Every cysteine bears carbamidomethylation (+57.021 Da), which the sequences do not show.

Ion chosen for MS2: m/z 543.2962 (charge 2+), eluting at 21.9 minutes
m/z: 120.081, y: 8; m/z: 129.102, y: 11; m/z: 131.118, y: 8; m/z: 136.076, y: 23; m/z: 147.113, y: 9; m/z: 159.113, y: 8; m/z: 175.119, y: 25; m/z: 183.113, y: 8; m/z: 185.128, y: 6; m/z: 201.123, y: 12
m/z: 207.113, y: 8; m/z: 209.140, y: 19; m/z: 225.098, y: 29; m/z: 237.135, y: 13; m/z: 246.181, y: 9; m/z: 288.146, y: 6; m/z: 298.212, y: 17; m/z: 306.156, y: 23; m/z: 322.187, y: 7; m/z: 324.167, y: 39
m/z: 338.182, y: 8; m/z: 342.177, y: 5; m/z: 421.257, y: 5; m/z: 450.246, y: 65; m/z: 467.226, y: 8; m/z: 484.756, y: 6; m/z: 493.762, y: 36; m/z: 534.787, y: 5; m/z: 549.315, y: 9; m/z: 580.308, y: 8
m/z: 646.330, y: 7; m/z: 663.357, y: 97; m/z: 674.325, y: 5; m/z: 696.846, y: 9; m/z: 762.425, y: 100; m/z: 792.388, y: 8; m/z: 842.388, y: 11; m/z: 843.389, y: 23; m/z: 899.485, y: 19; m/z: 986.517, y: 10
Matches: {"VSHVNQVFR": "near certain"}
Modified residues: none
Molecular formula: C48H76N16O13
Error: +0.1 ppm
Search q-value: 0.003
Measured neutral mass: 1084.578 Da
Termini: one end was not made by the enzyme
Explained peaks:
* 120.081 = imm(F)
* 159.113 = a(2)
* 175.119 = y(1)
* 209.140 = int. HV-CO
* 225.098 = int. SH
* 237.135 = int. HV
* 306.156 = b(3)-H2O
* 322.187 = y(2)
* 324.167 = b(3)
* 342.177 = int. VNQ
* 421.257 = y(3)
* 450.246 = y(7)^2
* 484.756 = y(8)-H2O^2
* 493.762 = y(8)^2
* 534.787 = p-NH3^2
* 549.315 = y(4)
* 646.330 = y(5)-NH3
* 663.357 = y(5)
* 762.425 = y(6)
* 899.485 = y(7)
* 986.517 = y(8)

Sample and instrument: Digestion of the proteins employed trypsin. The instrument in this experiment was Q Exactive HF; ions were fragmented by HCD.